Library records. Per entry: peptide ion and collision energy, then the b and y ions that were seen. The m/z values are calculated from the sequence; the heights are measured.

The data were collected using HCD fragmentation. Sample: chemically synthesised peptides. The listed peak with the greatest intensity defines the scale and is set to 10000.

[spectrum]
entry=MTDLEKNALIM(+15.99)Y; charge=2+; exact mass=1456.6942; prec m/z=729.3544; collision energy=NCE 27
m/e|norm. int.|Annotation
182.081|700|y(1)
233.095|1400|b(2)
329.117|10000|y(2)
348.122|1899|b(3)
442.201|2000|y(3)
452.216|500|b(8) 2+
461.206|600|b(4)
508.758|800|b(9) 2+
555.285|200|y(4)
565.300|500|b(10) 2+
590.249|1100|b(5)
638.817|500|b(11) 2+
718.344|400|b(6)
740.365|100|y(6)
832.387|500|b(7)
868.460|800|y(7)
903.424|2200|b(8)
997.502|900|y(8)
1016.508|4299|b(9)
1110.586|400|y(9)
1129.592|3301|b(10)
1225.613|900|y(10)
1276.628|200|b(11)
1326.661|300|y(11)

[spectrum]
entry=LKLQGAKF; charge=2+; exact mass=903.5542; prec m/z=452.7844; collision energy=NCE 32
m/e|norm. int.|Annotation
166.086|4099|y(1)
242.186|3501|b(2)
294.181|3701|y(2)
355.270|1500|b(3)
365.218|700|y(3)
396.242|3601|y(7) 2+
422.240|3501|y(4)
483.329|200|b(4)
550.298|2000|y(5)
611.388|1000|b(6)
663.382|10000|y(6)
739.482|800|b(7)
791.477|2700|y(7)

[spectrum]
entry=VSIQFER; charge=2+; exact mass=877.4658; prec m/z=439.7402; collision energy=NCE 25
m/e|norm. int.|Annotation
175.119|1600|y(1)
187.108|4700|b(2)
290.148|600|y(4) 2+
300.192|200|b(3)
304.162|800|y(2)
346.690|4099|y(5) 2+
390.206|500|y(6) 2+
428.250|300|b(4)
451.230|6401|y(3)
579.289|10000|y(4)
692.373|7300|y(5)
779.405|8999|y(6)

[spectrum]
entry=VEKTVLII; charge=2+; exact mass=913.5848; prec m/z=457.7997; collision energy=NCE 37
m/e|norm. int.|Annotation
132.102|10000|y(1)
229.118|2500|b(2)
245.186|2200|y(2)
357.213|1600|b(3)
458.261|2600|b(4)
557.329|2400|b(5)
670.413|3799|b(6)
686.481|400|y(6)

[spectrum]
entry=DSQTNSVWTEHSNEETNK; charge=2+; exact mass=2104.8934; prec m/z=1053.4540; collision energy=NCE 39
m/e|norm. int.|Annotation
147.113|5898|y(1)
203.066|6284|b(2)
261.156|8848|y(2)
331.125|10000|b(3)
362.203|8589|y(3)
432.173|8589|b(4)
491.246|3718|y(4)
620.289|2949|y(5)
633.247|4102|b(6)
734.332|4871|y(6)
821.364|9487|y(7)
923.380|3076|b(16) 2+
958.422|9741|y(8)
1087.465|2435|y(9)
1188.513|3845|y(10)
1374.592|2820|y(11)

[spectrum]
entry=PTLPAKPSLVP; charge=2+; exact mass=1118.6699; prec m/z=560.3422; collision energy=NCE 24
m/e|norm. int.|Annotation
116.071|7100|y(1)
199.108|1400|b(2)
215.139|1000|y(2)
312.192|2900|b(3)
453.276|1200|b(9) 2+
461.292|600|y(9) 2+
480.282|700|b(5)
502.811|8101|b(10) 2+
608.377|800|b(6)
808.493|5898|y(8)
905.545|2300|b(9)
921.577|1100|y(9)
1004.614|10000|b(10)

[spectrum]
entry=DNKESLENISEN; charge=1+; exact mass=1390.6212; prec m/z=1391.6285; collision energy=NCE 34
m/e|norm. int.|Annotation
133.061|600|y(1)
230.077|1200|b(2)
262.103|300|y(2)
349.135|1300|y(3)
358.172|4099|b(3)
462.219|800|y(4)
487.215|10000|b(4)
574.247|7500|b(5)
576.262|700|y(5)
687.331|6099|b(6)
705.305|600|y(6)
816.373|8101|b(7)
818.389|400|y(7)
905.421|500|y(8)
930.416|6602|b(8)
1043.500|5898|b(9)
1130.532|1100|b(10)
1162.559|700|y(10)
1259.575|1600|b(11)
1276.602|700|y(11)

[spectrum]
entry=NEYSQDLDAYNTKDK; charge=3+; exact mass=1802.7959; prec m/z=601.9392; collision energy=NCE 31
m/e|norm. int.|Annotation
147.113|3164|y(1)
244.093|9795|b(2)
262.140|2449|y(2)
303.166|306|y(5) 2+
384.698|1122|y(6) 2+
390.235|1428|y(3)
407.156|3264|b(3)
420.217|1938|y(7) 2+
477.730|1327|y(8) 2+
491.282|2245|y(4)
494.188|2142|b(4)
534.272|1531|y(9) 2+
591.786|2041|y(10) 2+
605.325|4490|y(5)
699.331|10000|y(12) 2+
737.274|1021|b(6)
768.389|4185|y(6)
780.862|8672|y(13) 2+
839.426|4592|y(7)
845.384|1021|y(14) 2+
954.453|6328|y(8)
1067.537|2654|y(9)
1182.564|3264|y(10)
1310.622|306|y(11)
1397.654|306|y(12)

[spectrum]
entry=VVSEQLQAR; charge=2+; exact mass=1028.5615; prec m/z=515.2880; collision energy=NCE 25
m/e|norm. int.|Annotation
175.119|100|y(1)
199.144|2800|b(2)
246.156|300|y(2)
286.176|300|b(3)
308.182|100|y(5) 2+
374.215|600|y(3)
416.220|800|y(7) 2+
465.754|500|y(8) 2+
487.299|700|y(4)
543.277|100|b(5)
615.357|1100|y(5)
744.400|800|y(6)
831.432|10000|y(7)
930.500|500|y(8)

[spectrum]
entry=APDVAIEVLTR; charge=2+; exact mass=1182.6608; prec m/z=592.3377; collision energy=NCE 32
m/e|norm. int.|Annotation
169.097|1300|b(2)
175.119|600|y(1)
276.167|500|y(2)
284.124|4399|b(3)
383.193|3101|b(4)
389.251|600|y(3)
454.230|1200|b(5)
488.319|1700|y(4)
556.819|2300|y(10) 2+
567.314|200|b(6)
617.362|4299|y(5)
696.356|200|b(7)
730.446|5698|y(6)
801.483|10000|y(7)
900.551|2900|y(8)
1015.578|4299|y(9)
1112.631|300|y(10)

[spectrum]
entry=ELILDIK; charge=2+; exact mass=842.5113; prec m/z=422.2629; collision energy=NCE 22
m/e|norm. int.|Annotation
147.113|1100|y(1)
243.134|1200|b(2)
260.197|4099|y(2)
301.200|3999|y(5) 2+
356.218|300|b(3)
357.742|200|y(6) 2+
375.224|6299|y(3)
488.308|10000|y(4)
584.329|100|b(5)
601.392|6099|y(5)
714.476|200|y(6)